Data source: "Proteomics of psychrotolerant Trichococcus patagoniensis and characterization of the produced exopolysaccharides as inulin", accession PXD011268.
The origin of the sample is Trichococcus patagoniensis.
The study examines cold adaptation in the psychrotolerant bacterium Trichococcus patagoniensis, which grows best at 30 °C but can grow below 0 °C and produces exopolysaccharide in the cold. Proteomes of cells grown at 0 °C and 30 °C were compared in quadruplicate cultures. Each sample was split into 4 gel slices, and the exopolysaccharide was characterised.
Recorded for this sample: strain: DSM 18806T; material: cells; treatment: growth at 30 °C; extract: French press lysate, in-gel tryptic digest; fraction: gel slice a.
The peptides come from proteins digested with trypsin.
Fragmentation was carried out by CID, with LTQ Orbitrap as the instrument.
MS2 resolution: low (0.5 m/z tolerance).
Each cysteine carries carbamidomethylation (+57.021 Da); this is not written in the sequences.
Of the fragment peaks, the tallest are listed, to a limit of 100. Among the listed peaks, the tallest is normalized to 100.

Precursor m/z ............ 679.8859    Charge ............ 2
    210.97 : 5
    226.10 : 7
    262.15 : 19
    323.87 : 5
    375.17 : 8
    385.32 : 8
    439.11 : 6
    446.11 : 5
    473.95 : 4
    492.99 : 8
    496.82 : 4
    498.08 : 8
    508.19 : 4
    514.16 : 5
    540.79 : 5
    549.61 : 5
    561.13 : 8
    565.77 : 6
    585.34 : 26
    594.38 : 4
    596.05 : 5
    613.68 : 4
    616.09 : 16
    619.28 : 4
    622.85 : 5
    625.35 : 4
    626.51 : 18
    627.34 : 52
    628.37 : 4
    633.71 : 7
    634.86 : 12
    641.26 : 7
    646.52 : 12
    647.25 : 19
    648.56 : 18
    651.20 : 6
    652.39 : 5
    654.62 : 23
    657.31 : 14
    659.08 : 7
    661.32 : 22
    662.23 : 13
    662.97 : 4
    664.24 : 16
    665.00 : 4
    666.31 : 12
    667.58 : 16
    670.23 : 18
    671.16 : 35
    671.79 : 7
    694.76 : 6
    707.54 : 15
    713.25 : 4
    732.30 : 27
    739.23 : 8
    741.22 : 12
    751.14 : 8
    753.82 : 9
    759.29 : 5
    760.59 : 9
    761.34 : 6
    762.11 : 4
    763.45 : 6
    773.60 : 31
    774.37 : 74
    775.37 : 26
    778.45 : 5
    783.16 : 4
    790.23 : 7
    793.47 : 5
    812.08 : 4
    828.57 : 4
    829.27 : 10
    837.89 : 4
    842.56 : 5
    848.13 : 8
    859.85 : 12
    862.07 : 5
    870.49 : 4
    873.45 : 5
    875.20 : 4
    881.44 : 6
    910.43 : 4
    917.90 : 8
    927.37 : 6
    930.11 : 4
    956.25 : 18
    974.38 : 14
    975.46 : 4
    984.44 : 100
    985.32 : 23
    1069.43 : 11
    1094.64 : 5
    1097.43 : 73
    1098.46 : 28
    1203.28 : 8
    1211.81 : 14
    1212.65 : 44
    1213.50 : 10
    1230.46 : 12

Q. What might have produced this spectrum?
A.
  RVEIEFPILDK (99%)

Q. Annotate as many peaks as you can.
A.
984.44	b8
774.37	b6
1097.43	b9
627.34	b5
1212.65	b10
671.16	precursor-18^2
1098.46	b9+i
732.30	y6
775.37	b6+i
585.34	y5
985.32	b8+i
262.15	y2
974.38	y8
1213.50	b10+i
375.17	y3
385.32	b3
498.08	b4
975.46	y8+i
628.37	b5+i

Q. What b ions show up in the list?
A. b3, b4, b5, b6, b8, b9 and b10.

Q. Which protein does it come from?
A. Polyphosphate kinase (ppk, A0A2T5IBN3), residues 629 to 639.

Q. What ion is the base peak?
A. Identity of m/z 984.44: b8 - the first 8 residues (RVEIEFPI), charge 1+.

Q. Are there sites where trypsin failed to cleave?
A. The sequence shows 1: after R1.